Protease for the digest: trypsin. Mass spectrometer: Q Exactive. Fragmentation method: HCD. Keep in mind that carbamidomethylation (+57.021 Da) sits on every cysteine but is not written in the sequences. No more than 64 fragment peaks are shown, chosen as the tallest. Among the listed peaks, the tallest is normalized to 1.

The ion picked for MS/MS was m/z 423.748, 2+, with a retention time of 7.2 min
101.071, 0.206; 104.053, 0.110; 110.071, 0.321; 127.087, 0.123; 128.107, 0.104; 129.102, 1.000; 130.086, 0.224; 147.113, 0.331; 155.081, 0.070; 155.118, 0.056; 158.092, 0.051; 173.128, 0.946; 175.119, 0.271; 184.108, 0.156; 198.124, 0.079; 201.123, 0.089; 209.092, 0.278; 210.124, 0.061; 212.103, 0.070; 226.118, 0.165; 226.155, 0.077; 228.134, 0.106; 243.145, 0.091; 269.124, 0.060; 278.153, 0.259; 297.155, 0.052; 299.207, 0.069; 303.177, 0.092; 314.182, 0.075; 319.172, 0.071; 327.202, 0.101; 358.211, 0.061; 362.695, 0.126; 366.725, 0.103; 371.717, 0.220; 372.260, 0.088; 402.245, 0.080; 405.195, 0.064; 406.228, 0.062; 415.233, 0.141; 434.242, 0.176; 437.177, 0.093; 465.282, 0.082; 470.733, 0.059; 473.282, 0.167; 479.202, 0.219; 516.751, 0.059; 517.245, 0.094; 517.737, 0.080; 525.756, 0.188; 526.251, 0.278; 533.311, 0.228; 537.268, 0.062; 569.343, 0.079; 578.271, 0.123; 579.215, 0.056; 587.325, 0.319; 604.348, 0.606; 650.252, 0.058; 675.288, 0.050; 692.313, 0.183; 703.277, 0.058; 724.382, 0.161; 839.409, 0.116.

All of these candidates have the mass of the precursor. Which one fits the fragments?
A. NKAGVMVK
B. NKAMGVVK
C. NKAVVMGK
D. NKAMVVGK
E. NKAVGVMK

E, peptide NKAVGVMK. Matches among the b and y ions: 6 for A, 6 for B, 7 for C, 6 for D and 9 for E.

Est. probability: 99%
Fragment matches:
* 104.053 = imm. M
* 129.102 = y1-18
* 130.086 = y1-17
* 147.113 = y1
* 198.124 = b4-18^2
* 226.118 = b2-17
* 228.134 = internal AVG
* 243.145 = b2
* 278.153 = y2
* 297.155 = b3-17
* 299.207 = internal KAV
* 314.182 = b3
* 327.202 = internal AVGV
* 358.211 = y7-17^2
* 366.725 = y7^2
* 415.233 = precursor-17^2
* 434.242 = y4
* 533.311 = y5
* 569.343 = b6
* 587.325 = y6-17
* 604.348 = y6
Looks chimeric with: TVQTDHNAVQR/3 at m/z 423.55, with y1 175.119, b2 201.123, y2 303.177, y3 402.245, y4 473.282, y6 724.382, y7 839.409